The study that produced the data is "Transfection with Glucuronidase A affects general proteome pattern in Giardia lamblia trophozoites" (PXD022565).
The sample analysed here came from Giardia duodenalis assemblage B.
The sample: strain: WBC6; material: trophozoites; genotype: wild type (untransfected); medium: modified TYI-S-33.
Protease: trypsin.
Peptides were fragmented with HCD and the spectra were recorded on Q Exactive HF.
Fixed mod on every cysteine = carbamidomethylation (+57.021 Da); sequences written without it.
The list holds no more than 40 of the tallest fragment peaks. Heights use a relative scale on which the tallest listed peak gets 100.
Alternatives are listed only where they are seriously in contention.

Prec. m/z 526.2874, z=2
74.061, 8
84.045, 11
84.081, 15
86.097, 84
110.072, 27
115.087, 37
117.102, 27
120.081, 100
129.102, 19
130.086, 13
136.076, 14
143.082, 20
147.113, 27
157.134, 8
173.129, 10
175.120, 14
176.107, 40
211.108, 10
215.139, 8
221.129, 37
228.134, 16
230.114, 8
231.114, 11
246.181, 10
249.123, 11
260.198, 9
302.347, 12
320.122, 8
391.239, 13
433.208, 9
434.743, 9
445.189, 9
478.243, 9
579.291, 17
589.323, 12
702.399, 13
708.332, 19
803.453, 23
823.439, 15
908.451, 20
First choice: FTTLDDIVK (confidence 0.99)
Modified residues: none; Monoisotopic mass: 1050.5597 Da; Bond coverage: 5 of 8; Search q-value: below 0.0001; Protein match: Uncharacterized protein (QR46_0324, A0A132NZW6); Residues: 33-41; Taxon: Giardia duodenalis; Residues whose order the peaks leave open: F1-T2, D5-I7
Ions assigned:
y1	147.113
y2	246.181
y5	589.323
y6	702.399
y7	803.453
b2	249.123
y1-H2O	129.102
y1-NH3	130.086
b2-H2O	231.114
a2	221.129
int(TL)	215.139
int(TLDD)	445.189
imm T	74.061
imm K-NH3	84.081
imm L/I	86.097
imm F	120.081